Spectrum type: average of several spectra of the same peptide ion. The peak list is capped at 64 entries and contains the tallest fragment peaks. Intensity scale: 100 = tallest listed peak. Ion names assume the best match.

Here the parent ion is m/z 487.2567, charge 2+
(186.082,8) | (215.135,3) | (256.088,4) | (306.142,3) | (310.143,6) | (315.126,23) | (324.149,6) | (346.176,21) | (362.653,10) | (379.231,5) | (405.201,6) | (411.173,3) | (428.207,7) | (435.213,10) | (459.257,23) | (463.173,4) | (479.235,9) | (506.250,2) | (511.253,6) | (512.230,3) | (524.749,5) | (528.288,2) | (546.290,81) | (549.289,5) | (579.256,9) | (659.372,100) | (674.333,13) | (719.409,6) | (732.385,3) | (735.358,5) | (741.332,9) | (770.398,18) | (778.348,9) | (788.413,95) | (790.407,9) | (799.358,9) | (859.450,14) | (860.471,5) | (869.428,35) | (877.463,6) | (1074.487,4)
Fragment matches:
- 346.176: y3+ +GNR
- 459.257: y4+ +L
- 546.290: y5+ +S
- 659.372: y6+ +L
- 788.413: y7+ +E
- 859.450: y8+ +A
- 186.082: b2+ +NA
- 315.126: b3+ +E
- 428.207: b4+ +L
- 770.398: y7-H2O+
Likeliest peptide: NAELSLGNR (confident, 99%)
PTMs: none
Intensity explained: 65%
Bonds covered: 6 of 8
Stretches of unproven order: G7-R9

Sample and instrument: The sample is from Zea mays. Precursor fragmentation: CID.